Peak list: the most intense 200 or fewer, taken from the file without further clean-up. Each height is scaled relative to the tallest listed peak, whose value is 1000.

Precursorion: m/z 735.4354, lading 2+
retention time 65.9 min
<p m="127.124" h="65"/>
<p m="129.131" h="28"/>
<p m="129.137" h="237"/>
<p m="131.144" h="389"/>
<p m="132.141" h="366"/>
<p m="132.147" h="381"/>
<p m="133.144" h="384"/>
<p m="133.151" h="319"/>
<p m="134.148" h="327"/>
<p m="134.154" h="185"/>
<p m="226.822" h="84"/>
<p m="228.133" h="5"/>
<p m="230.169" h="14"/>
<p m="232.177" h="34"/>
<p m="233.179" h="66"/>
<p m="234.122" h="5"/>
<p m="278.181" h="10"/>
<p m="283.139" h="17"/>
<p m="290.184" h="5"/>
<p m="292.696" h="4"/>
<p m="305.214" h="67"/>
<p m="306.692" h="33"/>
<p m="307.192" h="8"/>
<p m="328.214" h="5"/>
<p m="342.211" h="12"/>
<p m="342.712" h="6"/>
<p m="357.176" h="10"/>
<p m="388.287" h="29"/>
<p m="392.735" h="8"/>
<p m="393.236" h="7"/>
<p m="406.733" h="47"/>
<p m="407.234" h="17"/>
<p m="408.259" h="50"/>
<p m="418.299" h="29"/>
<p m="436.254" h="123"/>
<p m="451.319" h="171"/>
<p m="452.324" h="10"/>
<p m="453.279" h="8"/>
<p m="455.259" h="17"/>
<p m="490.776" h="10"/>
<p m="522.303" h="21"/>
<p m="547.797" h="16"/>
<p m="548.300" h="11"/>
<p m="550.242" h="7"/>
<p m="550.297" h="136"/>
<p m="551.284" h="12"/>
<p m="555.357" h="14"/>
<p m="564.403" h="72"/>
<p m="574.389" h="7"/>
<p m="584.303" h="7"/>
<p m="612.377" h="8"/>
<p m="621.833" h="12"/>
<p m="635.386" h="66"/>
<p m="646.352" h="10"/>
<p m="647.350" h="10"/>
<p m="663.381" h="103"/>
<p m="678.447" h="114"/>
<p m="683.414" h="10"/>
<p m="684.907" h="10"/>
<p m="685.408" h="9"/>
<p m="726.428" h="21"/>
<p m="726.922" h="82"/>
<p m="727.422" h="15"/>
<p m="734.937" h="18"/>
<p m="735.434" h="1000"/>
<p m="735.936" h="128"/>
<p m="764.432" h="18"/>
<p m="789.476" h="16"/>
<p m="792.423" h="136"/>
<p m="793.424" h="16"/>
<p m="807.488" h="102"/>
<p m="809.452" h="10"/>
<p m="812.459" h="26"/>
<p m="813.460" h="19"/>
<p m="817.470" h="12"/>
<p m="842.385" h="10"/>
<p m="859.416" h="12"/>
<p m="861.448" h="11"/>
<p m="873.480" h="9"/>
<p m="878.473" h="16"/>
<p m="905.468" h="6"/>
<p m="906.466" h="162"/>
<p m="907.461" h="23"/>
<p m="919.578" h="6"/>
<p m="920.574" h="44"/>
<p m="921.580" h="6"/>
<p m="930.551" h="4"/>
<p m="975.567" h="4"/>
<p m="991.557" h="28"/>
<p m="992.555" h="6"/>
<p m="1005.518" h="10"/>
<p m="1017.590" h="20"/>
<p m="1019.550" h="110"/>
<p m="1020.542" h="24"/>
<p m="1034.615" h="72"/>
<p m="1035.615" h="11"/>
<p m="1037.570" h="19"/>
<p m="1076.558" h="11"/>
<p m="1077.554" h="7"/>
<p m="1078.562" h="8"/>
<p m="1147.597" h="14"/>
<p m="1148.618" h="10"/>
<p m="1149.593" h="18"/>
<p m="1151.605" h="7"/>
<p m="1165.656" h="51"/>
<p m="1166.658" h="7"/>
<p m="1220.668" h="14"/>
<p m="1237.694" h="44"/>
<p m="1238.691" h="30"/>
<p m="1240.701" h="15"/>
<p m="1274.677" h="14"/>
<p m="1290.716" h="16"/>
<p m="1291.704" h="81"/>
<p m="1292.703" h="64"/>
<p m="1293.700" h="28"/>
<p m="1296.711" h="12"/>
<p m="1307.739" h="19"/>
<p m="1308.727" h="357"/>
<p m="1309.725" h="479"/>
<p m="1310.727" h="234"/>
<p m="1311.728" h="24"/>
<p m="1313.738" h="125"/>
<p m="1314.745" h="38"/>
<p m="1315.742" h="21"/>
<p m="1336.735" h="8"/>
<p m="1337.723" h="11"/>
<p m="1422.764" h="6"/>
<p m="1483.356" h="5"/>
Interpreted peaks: 451.32 -> y1, 564.40 -> y2, 678.45 -> y3, 807.49 -> y4, 920.57 -> y5, 1034.62 -> y6, 436.25 -> b1, 550.30 -> b2, 663.38 -> b3, 792.42 -> b4, 906.47 -> b5, 1019.55 -> b6, 789.48 -> y4-H2O, 1017.59 -> y6-NH3, 646.35 -> b3-NH3, 408.26 -> a1, 522.30 -> a2, 635.39 -> a3, 764.43 -> a4, 878.47 -> a5, 991.56 -> a6, 726.43 -> prec-H2O^2, 726.92 -> prec-NH3^2, 735.43 -> prec^2, 228.13 -> int NI, 357.18 -> int NIE, 305.21 -> cleaved tag, 127.12 -> reporter, 129.13 -> reporter, 129.14 -> reporter, 131.14 -> reporter, 132.14 -> reporter, 132.15 -> reporter, 133.14 -> reporter, 133.15 -> reporter, 134.15 -> reporter, 134.15 -> reporter, 452.32 -> y1+i, 727.42 -> prec-NH3^2+i, 735.94 -> prec^2+i, 793.42 -> b4+i, 907.46 -> b5+i, 921.58 -> y5+i, 992.56 -> a6+i, 1035.62 -> y6+i
Peptide matches:
* (+304.21)-MNIENLK(+304.21) 0.95
Modifications: a TMTpro tag on the N-terminus and a TMTpro tag on K7; Precursor error: -0.4 ppm; Explained intensity: 69%; Cleavages seen: 6 of 6

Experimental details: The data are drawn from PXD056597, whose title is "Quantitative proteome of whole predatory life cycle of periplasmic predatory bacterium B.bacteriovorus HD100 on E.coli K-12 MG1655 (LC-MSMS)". The sample comes from Bdellovibrio bacteriovorus HD100. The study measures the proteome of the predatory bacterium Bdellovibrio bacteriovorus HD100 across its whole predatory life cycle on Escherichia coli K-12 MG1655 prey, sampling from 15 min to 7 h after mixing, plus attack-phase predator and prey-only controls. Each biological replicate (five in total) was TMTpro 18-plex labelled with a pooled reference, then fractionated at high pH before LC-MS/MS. Experimental condition: strain: HD100 and K-12 MG1655; material: cell pellet; genotype: wild type; medium: Ca/HEPES buffer. Proteolytic enzyme: trypsin. Instrument | Orbitrap Fusion Lumos.